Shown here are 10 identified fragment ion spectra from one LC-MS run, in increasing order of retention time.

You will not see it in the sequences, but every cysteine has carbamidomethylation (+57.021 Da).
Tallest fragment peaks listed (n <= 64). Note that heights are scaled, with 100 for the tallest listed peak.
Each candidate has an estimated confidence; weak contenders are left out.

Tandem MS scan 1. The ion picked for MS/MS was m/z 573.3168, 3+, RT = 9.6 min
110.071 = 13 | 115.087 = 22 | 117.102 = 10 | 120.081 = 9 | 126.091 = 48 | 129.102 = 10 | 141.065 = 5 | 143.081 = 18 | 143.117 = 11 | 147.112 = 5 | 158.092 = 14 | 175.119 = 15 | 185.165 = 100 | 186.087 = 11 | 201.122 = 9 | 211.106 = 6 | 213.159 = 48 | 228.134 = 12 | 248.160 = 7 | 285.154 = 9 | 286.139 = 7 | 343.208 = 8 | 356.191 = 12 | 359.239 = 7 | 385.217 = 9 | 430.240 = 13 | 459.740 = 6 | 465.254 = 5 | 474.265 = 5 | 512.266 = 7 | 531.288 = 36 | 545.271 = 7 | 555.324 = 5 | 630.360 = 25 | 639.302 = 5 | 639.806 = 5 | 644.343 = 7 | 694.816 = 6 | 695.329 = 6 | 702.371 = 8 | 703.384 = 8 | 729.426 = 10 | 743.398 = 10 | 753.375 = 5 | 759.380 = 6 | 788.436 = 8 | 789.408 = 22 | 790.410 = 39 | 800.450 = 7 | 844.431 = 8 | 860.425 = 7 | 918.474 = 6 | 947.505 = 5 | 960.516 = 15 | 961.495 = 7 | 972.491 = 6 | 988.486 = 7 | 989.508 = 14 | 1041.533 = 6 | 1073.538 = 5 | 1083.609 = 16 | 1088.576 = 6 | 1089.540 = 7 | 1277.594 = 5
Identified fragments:
y1	175.119
y3	343.208
y4	430.240
y5	531.288
y6	630.360
y7	729.426
y8	800.450
y11	1083.609
y15²⁺	788.436
b2	143.081
b9	918.474
b9²⁺	459.740
b10	989.508
b11	1088.576
y1-NH3	158.092
b10-NH3	972.491
a2	115.087
internal-TSP	286.139
internal-AK[+42.0106]N	356.191
immonium H	110.071
immonium K(ac)-NH3	126.091
immonium K(ac)	143.117
Peptide call: AAAK[+42.0106]NHPSVAVVTSPAR
ID confidence: confident, 99%
Mods: acetylation on K4
Molecular formula: C74H124N24O23
Backbone bonds with an ion: 9 of 16

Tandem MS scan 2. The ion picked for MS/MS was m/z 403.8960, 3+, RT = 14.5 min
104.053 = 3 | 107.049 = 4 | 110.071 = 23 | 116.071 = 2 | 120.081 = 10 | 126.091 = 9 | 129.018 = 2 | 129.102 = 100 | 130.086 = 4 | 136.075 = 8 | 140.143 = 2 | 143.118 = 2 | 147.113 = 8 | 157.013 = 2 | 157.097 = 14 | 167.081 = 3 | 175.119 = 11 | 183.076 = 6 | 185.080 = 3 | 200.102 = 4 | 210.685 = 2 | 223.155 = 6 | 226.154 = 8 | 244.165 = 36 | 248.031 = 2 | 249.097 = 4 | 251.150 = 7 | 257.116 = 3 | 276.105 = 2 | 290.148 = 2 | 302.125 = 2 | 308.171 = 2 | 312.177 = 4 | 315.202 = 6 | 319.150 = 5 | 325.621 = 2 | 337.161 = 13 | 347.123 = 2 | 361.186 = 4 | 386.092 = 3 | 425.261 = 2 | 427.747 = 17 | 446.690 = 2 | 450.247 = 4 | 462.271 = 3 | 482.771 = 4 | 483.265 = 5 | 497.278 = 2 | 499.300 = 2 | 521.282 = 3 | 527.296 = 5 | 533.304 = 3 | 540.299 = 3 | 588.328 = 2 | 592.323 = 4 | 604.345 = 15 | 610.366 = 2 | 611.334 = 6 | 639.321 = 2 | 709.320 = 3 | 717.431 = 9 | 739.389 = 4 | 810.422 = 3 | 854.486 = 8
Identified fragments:
y1	147.113
y2	244.165
y3	315.202
y4	462.271
y5	533.304
y6	604.345
y7	717.431
y8	854.486
y8²⁺	427.747
y10²⁺	527.296
b2	157.097
y1-NH3	130.086
y2-H2O	226.154
y9-NH3²⁺	483.265
b6-H2O	588.328
a2	129.102
internal-AQ	200.102
internal-HI-CO	223.155
internal-HI	251.150
internal-AAF	290.148
internal-AQH	337.161
internal-AAFA	361.186
internal-AQHI	450.247
immonium H	110.071
immonium F	120.081
Peptide call: GVAQHIAAFAPK
ID confidence: confident, 99%
Mods: none
Molecular formula: C56H88N16O14
Backbone bonds with an ion: 9 of 11

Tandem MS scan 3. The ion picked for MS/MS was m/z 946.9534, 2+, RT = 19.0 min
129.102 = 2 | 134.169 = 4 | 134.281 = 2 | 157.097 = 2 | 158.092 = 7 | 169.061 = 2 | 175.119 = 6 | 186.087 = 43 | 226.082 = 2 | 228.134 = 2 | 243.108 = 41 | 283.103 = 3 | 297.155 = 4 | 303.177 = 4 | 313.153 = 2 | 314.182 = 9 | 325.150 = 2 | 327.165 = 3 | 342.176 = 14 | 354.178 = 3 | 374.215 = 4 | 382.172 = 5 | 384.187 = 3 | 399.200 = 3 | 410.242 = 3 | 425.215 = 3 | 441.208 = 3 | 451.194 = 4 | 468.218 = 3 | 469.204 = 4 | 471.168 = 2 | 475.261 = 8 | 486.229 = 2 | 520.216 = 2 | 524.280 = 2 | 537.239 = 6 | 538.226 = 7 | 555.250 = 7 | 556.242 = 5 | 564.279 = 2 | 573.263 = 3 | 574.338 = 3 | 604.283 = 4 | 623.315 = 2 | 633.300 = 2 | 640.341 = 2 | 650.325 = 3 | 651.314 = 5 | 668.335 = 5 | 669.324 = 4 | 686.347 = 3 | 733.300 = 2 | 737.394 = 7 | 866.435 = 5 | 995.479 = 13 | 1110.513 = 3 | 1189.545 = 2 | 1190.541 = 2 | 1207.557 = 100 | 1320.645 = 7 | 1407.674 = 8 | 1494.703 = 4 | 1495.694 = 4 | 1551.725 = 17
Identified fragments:
y1	175.119
y3	303.177
y4	374.215
y5	475.261
y7	737.394
y8	866.435
y9	995.479
y10	1110.513
y11	1207.557
y11²⁺	604.283
y12	1320.645
y13	1407.674
y14	1494.703
y15	1551.725
b2	186.087
b3	243.108
b4	342.176
b5	399.200
b6	486.229
b7	573.263
b8	686.347
y11-H2O	1189.545
y11-NH3	1190.541
b2-NH3	169.061
b3-NH3	226.082
b4-NH3	325.150
b5-NH3	382.172
b6-H2O	468.218
b6-NH3	469.204
b7-H2O	555.250
b8-H2O	668.335
b8-NH3	669.324
a2	158.092
a4	314.182
internal-GV-CO	129.102
internal-GV	157.097
internal-AGV	228.134
internal-PDEEYV	733.300
y14 13C	1495.694
Peptide call: NAGVGSSIPDEEYVTAGAR
ID confidence: confident, 99%
Mods: none
Molecular formula: C79H125N23O31
Backbone bonds with an ion: 15 of 18

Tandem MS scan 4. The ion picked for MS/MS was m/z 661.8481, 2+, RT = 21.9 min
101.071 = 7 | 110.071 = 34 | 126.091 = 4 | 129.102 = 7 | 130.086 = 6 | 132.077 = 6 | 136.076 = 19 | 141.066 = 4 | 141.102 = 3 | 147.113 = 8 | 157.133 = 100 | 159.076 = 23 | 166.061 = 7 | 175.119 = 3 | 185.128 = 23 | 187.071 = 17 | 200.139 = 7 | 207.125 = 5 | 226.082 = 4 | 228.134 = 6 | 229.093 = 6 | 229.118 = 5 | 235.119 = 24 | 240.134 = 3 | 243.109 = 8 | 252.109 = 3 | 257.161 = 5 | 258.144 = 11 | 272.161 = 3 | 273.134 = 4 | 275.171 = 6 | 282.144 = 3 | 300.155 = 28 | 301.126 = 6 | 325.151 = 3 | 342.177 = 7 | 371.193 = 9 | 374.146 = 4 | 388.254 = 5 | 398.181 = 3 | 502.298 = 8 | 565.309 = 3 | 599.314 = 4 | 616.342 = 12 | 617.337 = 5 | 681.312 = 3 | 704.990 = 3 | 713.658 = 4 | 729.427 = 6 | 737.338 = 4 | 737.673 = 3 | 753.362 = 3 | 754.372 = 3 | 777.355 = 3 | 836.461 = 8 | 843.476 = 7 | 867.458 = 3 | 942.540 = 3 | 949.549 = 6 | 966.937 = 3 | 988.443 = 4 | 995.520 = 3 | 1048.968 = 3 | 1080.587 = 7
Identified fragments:
y1	175.119
y4	565.309
y6	836.461
y7	949.549
y8	1080.587
b2	243.109
b3	374.146
b2-NH3	226.082
immonium Q	101.071
immonium K(ac)-NH3	126.091
immonium Y	136.076
Peptide call: NQMLTK[+42.0106]LYNR
ID confidence: probable, 90%
Mods: acetylation on K6
Molecular formula: C57H95N17O17S
Backbone bonds with an ion: 5 of 9

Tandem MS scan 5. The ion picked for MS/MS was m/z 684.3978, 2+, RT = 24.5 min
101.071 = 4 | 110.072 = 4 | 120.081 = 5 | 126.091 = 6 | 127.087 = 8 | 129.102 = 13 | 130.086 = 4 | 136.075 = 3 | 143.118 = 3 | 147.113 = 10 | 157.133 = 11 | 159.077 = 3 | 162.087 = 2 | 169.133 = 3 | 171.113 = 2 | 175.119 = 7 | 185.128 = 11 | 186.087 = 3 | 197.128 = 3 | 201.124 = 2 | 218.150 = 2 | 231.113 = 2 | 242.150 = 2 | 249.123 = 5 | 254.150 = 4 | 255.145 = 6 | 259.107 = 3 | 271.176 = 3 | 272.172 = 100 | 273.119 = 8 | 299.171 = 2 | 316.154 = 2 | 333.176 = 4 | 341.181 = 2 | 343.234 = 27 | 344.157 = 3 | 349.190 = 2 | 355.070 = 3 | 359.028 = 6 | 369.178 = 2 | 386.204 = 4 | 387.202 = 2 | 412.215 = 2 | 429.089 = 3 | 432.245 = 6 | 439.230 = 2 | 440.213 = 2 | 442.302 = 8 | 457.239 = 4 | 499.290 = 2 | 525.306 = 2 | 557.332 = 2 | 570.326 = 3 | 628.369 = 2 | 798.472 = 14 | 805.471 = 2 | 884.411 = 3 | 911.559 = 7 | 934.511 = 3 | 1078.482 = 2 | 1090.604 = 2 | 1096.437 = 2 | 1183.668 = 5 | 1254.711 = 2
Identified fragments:
y1	147.113
y3	343.234
y4	442.302
y5	557.332
y6	628.369
y8	798.472
y9	911.559
y12	1183.668
y13	1254.711
b2	185.128
b5	457.239
b6	570.326
y1-H2O	129.102
y1-NH3	130.086
b3-H2O	254.150
b5-H2O	439.230
b5-NH3	440.213
a2	157.133
internal-LGA	242.150
internal-SGQ	273.119
internal-GQL	299.171
internal-ASGQ	344.157
internal-SGQL	386.204
immonium Q	101.071
Peptide call: IASGQLLGADVPVK
ID confidence: confident, 99%
Mods: none
Molecular formula: C61H106N16O19
Backbone bonds with an ion: 9 of 13

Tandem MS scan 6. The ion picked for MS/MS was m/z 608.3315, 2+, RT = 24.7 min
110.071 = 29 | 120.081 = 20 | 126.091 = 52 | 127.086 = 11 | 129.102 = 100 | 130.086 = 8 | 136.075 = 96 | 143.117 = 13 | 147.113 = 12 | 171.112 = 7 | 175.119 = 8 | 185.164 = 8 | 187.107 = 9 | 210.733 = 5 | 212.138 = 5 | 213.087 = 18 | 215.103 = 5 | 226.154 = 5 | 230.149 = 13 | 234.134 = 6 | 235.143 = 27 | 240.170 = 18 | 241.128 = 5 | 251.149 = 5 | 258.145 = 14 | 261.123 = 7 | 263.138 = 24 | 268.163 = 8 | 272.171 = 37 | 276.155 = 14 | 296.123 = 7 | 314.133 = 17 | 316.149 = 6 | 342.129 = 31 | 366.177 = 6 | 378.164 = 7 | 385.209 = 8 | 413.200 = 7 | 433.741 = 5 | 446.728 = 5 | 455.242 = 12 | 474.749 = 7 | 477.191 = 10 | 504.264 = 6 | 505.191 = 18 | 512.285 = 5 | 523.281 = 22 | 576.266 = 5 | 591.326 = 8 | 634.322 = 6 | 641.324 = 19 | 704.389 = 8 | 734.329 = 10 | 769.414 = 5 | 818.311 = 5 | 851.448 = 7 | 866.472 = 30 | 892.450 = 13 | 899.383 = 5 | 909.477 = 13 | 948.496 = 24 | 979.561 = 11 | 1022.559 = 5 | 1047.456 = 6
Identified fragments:
y1	147.113
y7	704.389
y8	851.448
y9	948.496
y9²⁺	474.749
y10²⁺	523.281
b2	268.163
b4	512.285
y1-H2O	129.102
y1-NH3	130.086
y2-NH3	187.107
b5-H2O²⁺	276.155
a1	143.117
a2	240.170
immonium F	120.081
immonium K(ac)-NH3	126.091
Peptide call: K[+42.0106]PPFGIAQMGK
ID confidence: confident, 99%
Mods: acetylation on K1
Molecular formula: C56H90N14O14S
Backbone bonds with an ion: 5 of 10

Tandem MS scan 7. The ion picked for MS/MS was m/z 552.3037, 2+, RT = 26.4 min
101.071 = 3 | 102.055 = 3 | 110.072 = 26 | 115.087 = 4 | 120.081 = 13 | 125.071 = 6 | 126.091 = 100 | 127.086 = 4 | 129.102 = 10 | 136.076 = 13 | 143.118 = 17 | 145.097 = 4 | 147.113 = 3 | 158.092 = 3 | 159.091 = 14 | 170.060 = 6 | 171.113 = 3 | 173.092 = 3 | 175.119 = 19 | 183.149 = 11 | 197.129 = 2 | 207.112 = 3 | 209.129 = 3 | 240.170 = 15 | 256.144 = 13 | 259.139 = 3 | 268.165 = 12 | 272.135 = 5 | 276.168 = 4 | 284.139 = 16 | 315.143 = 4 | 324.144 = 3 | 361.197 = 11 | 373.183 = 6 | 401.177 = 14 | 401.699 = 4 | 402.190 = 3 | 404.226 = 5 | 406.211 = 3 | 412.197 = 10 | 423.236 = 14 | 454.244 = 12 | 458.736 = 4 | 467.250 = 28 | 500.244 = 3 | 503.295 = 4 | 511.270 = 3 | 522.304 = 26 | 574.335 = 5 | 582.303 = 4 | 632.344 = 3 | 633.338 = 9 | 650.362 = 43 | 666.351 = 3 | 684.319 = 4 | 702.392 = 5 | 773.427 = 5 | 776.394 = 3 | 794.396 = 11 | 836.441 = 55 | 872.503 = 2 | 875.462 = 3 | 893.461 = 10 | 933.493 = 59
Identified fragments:
y1	175.119
y2	276.168
y3	423.236
y4	522.304
y5	650.362
y6	836.441
y7	933.493
y7²⁺	467.250
b2	268.165
b3	454.244
b4	582.303
y1-NH3	158.092
y2-NH3	259.139
y3-NH3	406.211
y5-NH3	633.338
y7-NH3²⁺	458.736
a1	143.118
a2	240.170
internal-PW-CO	256.144
internal-PW	284.139
internal-WQ	315.143
internal-PWQ	412.197
internal-PWQV	511.270
immonium Q	101.071
immonium F	120.081
immonium K(ac)-NH3	126.091
immonium W	159.091
Peptide call: K[+42.0106]PWQVFTR
ID confidence: confident, 99%
Mods: acetylation on K1
Molecular formula: C53H78N14O12
Backbone bonds with an ion: 7 of 7

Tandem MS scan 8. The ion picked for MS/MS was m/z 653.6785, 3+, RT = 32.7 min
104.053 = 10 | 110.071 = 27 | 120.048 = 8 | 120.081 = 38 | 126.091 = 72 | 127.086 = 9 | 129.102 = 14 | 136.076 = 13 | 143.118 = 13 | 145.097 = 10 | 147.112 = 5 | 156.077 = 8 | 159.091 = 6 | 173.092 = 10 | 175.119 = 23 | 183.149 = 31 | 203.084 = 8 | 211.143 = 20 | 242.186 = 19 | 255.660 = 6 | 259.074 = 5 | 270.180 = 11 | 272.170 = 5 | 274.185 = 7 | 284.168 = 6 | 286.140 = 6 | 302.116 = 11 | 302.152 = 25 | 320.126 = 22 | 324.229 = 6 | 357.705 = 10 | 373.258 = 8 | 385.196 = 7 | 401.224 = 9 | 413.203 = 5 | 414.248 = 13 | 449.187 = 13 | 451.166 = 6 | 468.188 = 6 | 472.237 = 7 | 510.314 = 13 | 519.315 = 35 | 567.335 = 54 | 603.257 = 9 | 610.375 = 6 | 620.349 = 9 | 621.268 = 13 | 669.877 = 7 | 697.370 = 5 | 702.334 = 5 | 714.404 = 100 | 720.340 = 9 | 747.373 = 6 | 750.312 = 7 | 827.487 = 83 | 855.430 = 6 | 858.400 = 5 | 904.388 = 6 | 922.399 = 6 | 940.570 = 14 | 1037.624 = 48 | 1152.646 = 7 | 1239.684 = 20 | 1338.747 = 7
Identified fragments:
y1	175.119
y2	274.185
y3	373.258
y4	510.314
y4²⁺	255.660
y5	567.335
y5²⁺	284.168
y6	714.404
y6²⁺	357.705
y7	827.487
y7²⁺	414.248
y8	940.570
y9	1037.624
y9²⁺	519.315
y10	1152.646
y11	1239.684
y11²⁺	620.349
y12	1338.747
y12²⁺	669.877
b2	173.092
b3	320.126
b4	451.166
b5	621.268
b6	720.340
b8	922.399
y6-NH3	697.370
b3-H2O	302.116
b5-H2O	603.257
b6-H2O	702.334
b8-CH4SO	858.400
b8-H2O	904.388
a2	145.097
internal-PI-CO	183.149
internal-PI	211.143
internal-K[+42.0106]V-CO	242.186
internal-K[+42.0106]V	270.180
internal-MK[+42.0106]	302.152
internal-PII	324.229
internal-SDPI	413.203
internal-M[+15.9949]MK[+42.0106]	449.187
internal-K[+42.0106]VSD	472.237
immonium M	104.053
immonium H	110.071
immonium F	120.081
immonium K(ac)-NH3	126.091
immonium K(ac)	143.118
Peptide call: ATM[+15.9949]MK[+42.0106]VSDPIIFGHVVR
ID confidence: confident, 98%
Mods: oxidation on M3 and acetylation on K5
Molecular formula: C87H143N23O24S2
Backbone bonds with an ion: 15 of 16

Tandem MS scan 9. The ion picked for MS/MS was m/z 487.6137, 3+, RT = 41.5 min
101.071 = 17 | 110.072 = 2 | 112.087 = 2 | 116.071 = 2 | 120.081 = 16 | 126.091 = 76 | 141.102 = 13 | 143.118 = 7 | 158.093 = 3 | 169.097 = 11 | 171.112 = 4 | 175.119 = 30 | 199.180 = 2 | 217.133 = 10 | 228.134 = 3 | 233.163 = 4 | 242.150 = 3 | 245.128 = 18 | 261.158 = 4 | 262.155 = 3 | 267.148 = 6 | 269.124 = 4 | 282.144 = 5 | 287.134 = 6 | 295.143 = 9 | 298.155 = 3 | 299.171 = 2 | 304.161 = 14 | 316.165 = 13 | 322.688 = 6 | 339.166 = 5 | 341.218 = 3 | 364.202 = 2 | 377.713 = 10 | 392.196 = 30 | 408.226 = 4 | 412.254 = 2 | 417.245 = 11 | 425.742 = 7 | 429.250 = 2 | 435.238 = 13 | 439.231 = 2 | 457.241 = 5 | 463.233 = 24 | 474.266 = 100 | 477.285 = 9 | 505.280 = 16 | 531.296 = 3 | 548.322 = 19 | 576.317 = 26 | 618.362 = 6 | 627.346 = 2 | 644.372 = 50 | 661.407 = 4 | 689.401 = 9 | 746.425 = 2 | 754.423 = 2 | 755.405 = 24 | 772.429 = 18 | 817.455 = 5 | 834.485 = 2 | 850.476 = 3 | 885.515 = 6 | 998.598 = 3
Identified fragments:
y1	175.119
y2	304.161
y3	417.245
y4	474.266
y5	644.372
y5²⁺	322.688
y6	772.429
y7	885.515
y8	998.598
b2	169.097
b3	316.165
b4	463.233
b5	576.317
b6	689.401
b7	817.455
y1-NH3	158.093
y2-NH3	287.134
y4-NH3	457.241
y5-NH3	627.346
y6-H2O	754.423
y6-NH3	755.405
y6-H2O²⁺	377.713
b3-H2O	298.155
a2	141.102
a4	435.238
a5	548.322
a6	661.407
internal-GL	171.112
internal-PF-CO	217.133
internal-K[+42.0106]G	228.134
internal-FI-CO	233.163
internal-IQ	242.150
internal-PF	245.128
internal-FI	261.158
internal-FF-CO	267.148
internal-FF	295.143
internal-QK[+42.0106]	299.171
internal-K[+42.0106]GL	341.218
internal-PFF	392.196
internal-FFI	408.226
internal-IQK[+42.0106]	412.254
internal-PFFI	505.280
internal-PFFII	618.362
internal-PFFIIQ	746.425
immonium Q	101.071
immonium R-NH3	112.087
immonium F	120.081
immonium K(ac)-NH3	126.091
immonium K(ac)	143.118
Peptide call: APFFIIQK[+42.0106]GLER
ID confidence: confident, 99%
Mods: acetylation on K8
Molecular formula: C70H109N17O17
Backbone bonds with an ion: 10 of 11

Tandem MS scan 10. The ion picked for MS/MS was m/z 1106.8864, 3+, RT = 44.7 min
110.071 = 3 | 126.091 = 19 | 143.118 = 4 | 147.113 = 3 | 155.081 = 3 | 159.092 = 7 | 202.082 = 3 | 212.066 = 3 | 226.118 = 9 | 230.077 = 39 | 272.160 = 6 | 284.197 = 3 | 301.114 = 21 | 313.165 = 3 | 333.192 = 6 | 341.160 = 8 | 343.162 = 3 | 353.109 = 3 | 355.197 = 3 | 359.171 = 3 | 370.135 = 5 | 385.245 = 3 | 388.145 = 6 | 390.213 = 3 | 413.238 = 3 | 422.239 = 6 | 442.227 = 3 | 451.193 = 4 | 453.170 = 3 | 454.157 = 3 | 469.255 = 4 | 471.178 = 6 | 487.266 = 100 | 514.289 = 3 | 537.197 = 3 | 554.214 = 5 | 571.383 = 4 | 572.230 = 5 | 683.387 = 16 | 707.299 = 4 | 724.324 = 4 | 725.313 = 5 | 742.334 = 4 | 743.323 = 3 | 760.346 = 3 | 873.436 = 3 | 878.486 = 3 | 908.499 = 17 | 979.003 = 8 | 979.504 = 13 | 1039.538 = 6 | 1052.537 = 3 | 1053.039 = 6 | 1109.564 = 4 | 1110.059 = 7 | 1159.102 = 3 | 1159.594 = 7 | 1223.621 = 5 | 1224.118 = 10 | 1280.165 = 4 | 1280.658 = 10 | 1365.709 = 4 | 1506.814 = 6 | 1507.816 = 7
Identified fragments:
y1	147.113
y2	333.192
y3	390.213
y4	487.266
y6	683.387
y8	908.499
y9	1039.538
y14	1506.814
y18²⁺	979.003
y19²⁺	1052.537
y20²⁺	1109.564
y21²⁺	1159.102
y22²⁺	1223.621
y23²⁺	1280.165
b2	230.077
b3	301.114
b4	388.145
b7	760.346
b8	873.436
y4-H2O	469.255
b2-H2O	212.066
b4-H2O	370.135
b5-H2O	471.178
b6-H2O	572.230
b7-H2O	742.334
b7-NH3	743.323
a2	202.082
internal-PG	155.081
internal-PQ	226.118
internal-TK[+42.0106]	272.160
internal-K[+42.0106]L	284.197
internal-PGW	341.160
internal-EVN	343.162
internal-NFP	359.171
internal-TK[+42.0106]L	385.245
internal-K[+42.0106]LE	413.238
internal-PQPV	422.239
internal-PTDH	451.193
internal-TK[+42.0106]LE	514.289
immonium H	110.071
immonium K(ac)-NH3	126.091
immonium K(ac)	143.118
immonium W	159.092
y18²⁺ 13C	979.504
y19²⁺ 13C	1053.039
y20²⁺ 13C	1110.059
y21²⁺ 13C	1159.594
y22²⁺ 13C	1224.118
y23²⁺ 13C	1280.658
y14 13C	1507.816
Peptide call: DNASTTK[+42.0106]LEVNFPTDHPLASVMPQPVPGWK
ID confidence: confident, 99%
Mods: acetylation on K7
Molecular formula: C149H228N38O46S
Backbone bonds with an ion: 17 of 29

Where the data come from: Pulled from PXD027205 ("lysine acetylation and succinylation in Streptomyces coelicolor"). The sample was prepared from Streptomyces coelicolor. The study maps lysine acetylation and succinylation in Streptomyces coelicolor and tests how deleting the sirtuin-type deacylases CobB1 and CobB2 changes them. Wild type was profiled for the acetylome, and wild type, ∆SccobB1 and ∆SccobB2 were quantified in three biological replicates after antibody enrichment of acetylated or succinylated peptides. Mycelium from TSB with 50 mM glucose was lysed in urea buffer with deacetylase inhibitors, TCA-precipitated and trypsin-digested. Acetyl- or succinyl-lysine peptides were enriched with antibody beads and run by nanoLC-MS/MS, data-dependent top 20, on a Q Exactive Orbitrap. Experimental condition: strain: M145; material: mycelium cells; medium: TSB with 50 mM glucose; time: log phase, 2 days. Peptides were generated by digestion with trypsin. Mass spectrometer Q Exactive HF-X, fragmentation HCD.